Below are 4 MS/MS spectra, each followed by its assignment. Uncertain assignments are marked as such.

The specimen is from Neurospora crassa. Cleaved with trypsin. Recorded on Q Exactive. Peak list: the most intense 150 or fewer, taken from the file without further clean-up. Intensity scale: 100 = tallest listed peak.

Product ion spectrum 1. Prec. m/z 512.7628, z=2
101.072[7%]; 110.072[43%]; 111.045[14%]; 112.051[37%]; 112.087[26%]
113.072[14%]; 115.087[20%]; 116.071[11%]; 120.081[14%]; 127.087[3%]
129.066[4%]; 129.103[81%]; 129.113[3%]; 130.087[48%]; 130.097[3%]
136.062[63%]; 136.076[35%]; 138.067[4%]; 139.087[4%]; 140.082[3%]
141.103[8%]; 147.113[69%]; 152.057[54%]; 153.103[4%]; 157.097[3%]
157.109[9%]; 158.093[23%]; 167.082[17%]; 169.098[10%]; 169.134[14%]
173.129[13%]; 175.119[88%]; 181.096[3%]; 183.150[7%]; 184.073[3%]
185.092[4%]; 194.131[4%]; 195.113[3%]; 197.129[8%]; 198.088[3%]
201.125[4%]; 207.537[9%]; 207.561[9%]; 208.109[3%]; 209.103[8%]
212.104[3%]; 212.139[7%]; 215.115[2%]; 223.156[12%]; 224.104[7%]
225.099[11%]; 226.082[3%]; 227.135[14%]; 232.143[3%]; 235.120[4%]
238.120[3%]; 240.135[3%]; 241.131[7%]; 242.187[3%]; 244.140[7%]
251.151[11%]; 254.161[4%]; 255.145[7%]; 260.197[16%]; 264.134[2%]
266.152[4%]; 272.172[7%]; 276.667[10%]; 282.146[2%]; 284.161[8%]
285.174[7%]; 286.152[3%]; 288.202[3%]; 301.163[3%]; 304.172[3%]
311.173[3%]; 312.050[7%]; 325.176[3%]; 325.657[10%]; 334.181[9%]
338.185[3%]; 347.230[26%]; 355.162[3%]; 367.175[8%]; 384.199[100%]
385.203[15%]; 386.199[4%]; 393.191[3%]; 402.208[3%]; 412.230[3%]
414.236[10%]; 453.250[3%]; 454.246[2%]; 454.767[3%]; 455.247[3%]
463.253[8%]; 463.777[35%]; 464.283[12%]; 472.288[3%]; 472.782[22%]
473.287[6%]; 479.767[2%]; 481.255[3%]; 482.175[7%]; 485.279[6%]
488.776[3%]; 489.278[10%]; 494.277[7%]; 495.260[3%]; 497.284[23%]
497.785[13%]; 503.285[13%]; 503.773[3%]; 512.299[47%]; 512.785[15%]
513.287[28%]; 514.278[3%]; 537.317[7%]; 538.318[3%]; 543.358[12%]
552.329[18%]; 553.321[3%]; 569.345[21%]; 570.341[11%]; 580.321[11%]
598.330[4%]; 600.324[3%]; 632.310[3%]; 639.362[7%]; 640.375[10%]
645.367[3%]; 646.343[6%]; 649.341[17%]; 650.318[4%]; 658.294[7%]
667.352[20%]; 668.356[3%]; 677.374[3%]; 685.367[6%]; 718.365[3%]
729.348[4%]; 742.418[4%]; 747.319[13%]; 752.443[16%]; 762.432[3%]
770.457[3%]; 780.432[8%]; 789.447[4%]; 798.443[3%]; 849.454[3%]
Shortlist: {"RSGT(ph)PVSLK": "high, 99%"}
Modified residues: phosphorylation on T4
Monoisotopic mass: 1023.5114 Da
Precursor mass error: -0.4 ppm
Backbone bonds with an ion: 6 of 8
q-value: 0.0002
Neutral mass: 1023.511 Da
Peak annotations:
112.087 imm. R-NH3
129.103 y1-H2O
129.113 a1
130.087 y1-NH3
147.113 y1
241.131 b5-H3PO4^2+
242.187 y2-H2O
244.140 b2
260.197 y2
266.152 internal PVS-H2O
284.161 internal PVS
301.163 b3
334.181 b7-H3PO4^2+
347.230 y3
384.199 b4-H3PO4
385.203 b4-H3PO4 iso1
463.777 p-H3PO4^2+
464.283 p-H3PO4^2+ iso1
481.255 b5-H3PO4
482.175 b4
543.358 y5
580.321 b6-H3PO4
667.352 b7-H3PO4
668.356 b7-H3PO4 iso1
747.319 b7-H2O
780.432 b8-H3PO4

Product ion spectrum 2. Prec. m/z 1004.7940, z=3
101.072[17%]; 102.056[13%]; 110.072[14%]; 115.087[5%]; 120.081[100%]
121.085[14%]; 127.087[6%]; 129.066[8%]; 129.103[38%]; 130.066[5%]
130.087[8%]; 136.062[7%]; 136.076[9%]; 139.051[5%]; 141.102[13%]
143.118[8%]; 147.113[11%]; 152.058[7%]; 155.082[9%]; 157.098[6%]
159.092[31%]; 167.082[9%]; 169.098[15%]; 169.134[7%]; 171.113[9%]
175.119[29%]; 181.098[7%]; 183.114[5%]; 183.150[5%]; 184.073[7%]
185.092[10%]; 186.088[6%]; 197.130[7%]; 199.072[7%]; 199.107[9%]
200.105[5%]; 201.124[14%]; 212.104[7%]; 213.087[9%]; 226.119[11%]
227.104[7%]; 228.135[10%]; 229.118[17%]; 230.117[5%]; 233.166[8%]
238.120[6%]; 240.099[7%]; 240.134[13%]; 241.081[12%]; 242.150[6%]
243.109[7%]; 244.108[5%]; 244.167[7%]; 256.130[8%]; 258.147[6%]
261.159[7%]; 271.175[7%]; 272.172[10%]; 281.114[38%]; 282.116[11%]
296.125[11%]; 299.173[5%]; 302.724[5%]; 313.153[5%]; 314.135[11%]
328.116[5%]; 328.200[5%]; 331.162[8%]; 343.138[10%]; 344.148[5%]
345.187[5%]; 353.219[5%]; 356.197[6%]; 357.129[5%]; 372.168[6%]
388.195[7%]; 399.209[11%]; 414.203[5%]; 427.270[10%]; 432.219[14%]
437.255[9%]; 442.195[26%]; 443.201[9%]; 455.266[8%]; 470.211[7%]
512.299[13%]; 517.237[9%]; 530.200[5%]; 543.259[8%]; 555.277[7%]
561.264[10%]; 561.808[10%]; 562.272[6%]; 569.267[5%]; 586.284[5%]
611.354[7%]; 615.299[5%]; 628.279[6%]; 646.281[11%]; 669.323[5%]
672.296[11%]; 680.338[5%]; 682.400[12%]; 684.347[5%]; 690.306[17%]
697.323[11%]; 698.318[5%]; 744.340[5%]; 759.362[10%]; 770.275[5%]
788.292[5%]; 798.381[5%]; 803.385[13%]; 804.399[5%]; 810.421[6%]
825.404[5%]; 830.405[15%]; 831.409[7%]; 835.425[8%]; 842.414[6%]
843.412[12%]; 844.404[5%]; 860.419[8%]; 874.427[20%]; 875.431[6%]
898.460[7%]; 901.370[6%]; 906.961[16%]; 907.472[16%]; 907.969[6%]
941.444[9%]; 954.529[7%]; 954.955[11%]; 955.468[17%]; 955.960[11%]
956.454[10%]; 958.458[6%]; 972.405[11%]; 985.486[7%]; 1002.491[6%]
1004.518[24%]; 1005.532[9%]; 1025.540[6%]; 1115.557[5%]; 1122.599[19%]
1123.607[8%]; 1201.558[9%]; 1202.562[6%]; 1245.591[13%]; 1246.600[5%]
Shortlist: {"GAGLGVQNYPGTPSEQIGWQAIEES(ph)TSR": "low, 55%", "GAGLGVQNYPGTPSEQIGWQAIEESTS(ph)R": "very low, 20%", "GAGLGVQNYPGTPSEQIGWQAIEEST(ph)SR": "very low, 15%"}
Positional isomers that this scan does not fully resolve.
Neutral mass: 3011.360 Da
Peak annotations under the best match:
101.072 a2
102.056 imm. E
129.066 b2
136.076 imm. Y
159.092 imm. W
175.119 y1
186.088 b3
228.135 internal GLG
238.120 internal PGT-H2O
242.150 internal AGL
256.130 internal PGT
271.175 a4
296.125 internal PSE-H2O
299.173 b4
314.135 internal PSE
328.200 a5
345.187 y3-H2O
356.197 b5
372.168 internal GWQ
427.270 a6
432.219 y4-H3PO4
437.255 b6-H2O
442.195 internal PSEQ
443.201 internal PSEQ iso1
455.266 b6
530.200 y4
555.277 internal PSEQI
561.264 y5-H3PO4
562.272 y5-H3PO4 iso1
672.296 y11^2+
680.338 b8-NH3
690.306 y6-H3PO4
770.275 y6-H2O
788.292 y6
803.385 y7-H3PO4
842.414 b9-H2O
843.412 b9-NH3
860.419 b9
874.427 y8-H3PO4
875.431 y8-H3PO4 iso1
901.370 y7
972.405 y8
1002.491 y9-H3PO4
1115.557 b12
1245.591 y11-H3PO4
1246.600 y11-H3PO4 iso1

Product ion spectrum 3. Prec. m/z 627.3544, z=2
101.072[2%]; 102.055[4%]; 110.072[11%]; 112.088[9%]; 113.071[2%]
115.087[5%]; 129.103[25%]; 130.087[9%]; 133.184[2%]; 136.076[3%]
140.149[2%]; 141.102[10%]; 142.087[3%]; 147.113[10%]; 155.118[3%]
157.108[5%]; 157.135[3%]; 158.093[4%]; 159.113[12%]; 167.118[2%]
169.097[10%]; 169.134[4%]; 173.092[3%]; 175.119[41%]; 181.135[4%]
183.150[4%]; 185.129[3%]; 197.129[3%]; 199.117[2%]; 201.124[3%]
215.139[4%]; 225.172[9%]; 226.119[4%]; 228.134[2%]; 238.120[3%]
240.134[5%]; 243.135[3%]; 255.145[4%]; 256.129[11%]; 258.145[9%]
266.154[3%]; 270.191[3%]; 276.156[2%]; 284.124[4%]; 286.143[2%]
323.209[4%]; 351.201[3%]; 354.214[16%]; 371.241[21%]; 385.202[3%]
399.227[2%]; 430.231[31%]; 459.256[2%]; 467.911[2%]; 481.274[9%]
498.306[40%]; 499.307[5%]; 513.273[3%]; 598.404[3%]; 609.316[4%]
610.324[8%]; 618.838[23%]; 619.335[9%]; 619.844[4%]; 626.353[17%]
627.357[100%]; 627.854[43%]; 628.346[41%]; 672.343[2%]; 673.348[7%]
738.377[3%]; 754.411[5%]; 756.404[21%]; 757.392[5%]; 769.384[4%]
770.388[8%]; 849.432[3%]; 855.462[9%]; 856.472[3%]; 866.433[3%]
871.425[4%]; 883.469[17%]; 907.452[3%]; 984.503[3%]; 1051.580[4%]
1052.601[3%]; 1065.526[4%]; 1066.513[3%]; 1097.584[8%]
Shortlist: {"RILDQQEPVR": "high, 99%"}
Modified residues: none
Monoisotopic mass: 1252.6888 Da
Precursor mass error: +4.4 ppm
Backbone bonds with an ion: 7 of 9
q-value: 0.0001
Neutral mass: 1252.694 Da
Peak annotations:
101.072 imm. Q
102.055 imm. E
112.088 imm. R-NH3
157.108 y1-H2O
158.093 y1-NH3
169.134 internal PV-CO
175.119 y1
197.129 internal PV
270.191 b2
354.214 y3-NH3
371.241 y3
481.274 b4-NH3
498.306 b4
499.307 b4 iso1
610.324 y5-H2O
618.838 p-NH3^2+
619.335 p-NH3^2+ iso1
738.377 y6-H2O
754.411 b6
756.404 y6
855.462 a7
856.472 a7 iso1
866.433 b7-NH3
871.425 y7
883.469 b7
984.503 y8
1097.584 y9

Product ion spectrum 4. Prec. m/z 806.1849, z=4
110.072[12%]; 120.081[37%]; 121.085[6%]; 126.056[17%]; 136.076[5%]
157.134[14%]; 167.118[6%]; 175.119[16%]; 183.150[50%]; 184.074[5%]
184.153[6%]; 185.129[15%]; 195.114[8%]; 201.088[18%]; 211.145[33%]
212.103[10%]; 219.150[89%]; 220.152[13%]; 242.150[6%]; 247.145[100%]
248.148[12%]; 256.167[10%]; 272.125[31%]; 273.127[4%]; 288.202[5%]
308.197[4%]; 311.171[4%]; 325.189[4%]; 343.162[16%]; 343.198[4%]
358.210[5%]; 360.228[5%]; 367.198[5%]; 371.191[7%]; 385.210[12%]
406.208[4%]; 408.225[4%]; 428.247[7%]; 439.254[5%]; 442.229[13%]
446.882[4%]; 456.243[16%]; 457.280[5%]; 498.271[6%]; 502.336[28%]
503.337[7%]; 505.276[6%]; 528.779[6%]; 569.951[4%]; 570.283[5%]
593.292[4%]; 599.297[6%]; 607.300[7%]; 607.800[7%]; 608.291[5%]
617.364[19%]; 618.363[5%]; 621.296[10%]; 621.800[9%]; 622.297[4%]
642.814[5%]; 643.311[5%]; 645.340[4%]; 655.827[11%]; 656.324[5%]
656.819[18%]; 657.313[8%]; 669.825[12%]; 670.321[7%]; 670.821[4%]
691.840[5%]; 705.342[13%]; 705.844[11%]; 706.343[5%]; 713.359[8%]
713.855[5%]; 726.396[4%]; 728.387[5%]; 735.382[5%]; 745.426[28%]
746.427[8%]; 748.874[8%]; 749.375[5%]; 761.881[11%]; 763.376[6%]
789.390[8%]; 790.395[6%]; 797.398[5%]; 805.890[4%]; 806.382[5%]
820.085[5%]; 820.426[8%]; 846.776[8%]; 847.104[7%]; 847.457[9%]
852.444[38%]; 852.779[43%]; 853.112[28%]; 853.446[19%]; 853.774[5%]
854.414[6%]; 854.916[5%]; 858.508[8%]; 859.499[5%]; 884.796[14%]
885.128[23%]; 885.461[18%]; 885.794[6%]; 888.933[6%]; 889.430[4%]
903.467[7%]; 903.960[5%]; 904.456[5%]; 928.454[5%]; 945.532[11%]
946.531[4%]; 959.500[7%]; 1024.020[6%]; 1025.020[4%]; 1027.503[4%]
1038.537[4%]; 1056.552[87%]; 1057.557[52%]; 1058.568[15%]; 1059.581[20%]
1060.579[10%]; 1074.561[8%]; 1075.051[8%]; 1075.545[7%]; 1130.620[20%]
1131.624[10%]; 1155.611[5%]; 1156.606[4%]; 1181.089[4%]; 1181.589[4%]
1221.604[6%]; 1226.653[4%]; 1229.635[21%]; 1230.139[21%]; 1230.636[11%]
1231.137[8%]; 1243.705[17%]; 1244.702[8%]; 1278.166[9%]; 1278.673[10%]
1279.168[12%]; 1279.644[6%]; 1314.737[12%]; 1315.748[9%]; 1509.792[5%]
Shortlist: {"FVIPLPPPNVTGALHC(cam)GHALANSLQDTLIR": "high, 99%"}
Modified residues: carbamidomethylation on C16
Monoisotopic mass: 3220.7179 Da
Precursor mass error: -2.3 ppm
Backbone bonds with an ion: 21 of 29
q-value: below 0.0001
Neutral mass: 3220.710 Da
Peak annotations:
110.072 imm. H
120.081 imm. F
121.085 imm. F iso1
157.134 internal AL-CO
167.118 internal PP-CO
175.119 y1
183.150 internal IP-CO
184.153 internal IP-CO iso1
185.129 internal AL
195.114 internal PP
211.145 internal IP
212.103 internal PN
219.150 a2
220.152 a2 iso1
242.150 internal LQ
247.145 b2
248.148 b2 iso1
256.167 internal ALA
288.202 y2
308.197 internal PLP
311.171 internal PNV
343.198 internal TGAL
360.228 b3
406.208 internal PPPN
408.225 internal PPNV
457.280 b4
502.336 y4
503.337 y4 iso1
505.276 internal PPPNV
617.364 y5
618.363 y5 iso1
726.396 y13^2+
728.387 y6-NH3
745.426 y6
746.427 y6 iso1
820.085 y23^3+
820.426 y23^3+ iso1
852.444 y24^3+
852.779 y24^3+ iso1
853.112 y24^3+ iso2
853.446 y24^3+ iso3
858.508 y7
884.796 y25^3+
885.128 y25^3+ iso1
885.461 y25^3+ iso2
885.794 y25^3+ iso3
903.467 y16^2+
945.532 y8
946.531 y8 iso1
1024.020 y19^2+
1059.581 y9
1060.579 y9 iso1
1074.561 y20^2+
1130.620 y10
1131.624 y10 iso1
1229.635 y23^2+
1230.139 y23^2+ iso1
1230.636 y23^2+ iso2
1231.137 y23^2+ iso3
1243.705 y11
1244.702 y11 iso1
1278.166 y24^2+
1278.673 y24^2+ iso1
1279.168 y24^2+ iso2
1314.737 y12
1315.748 y12 iso1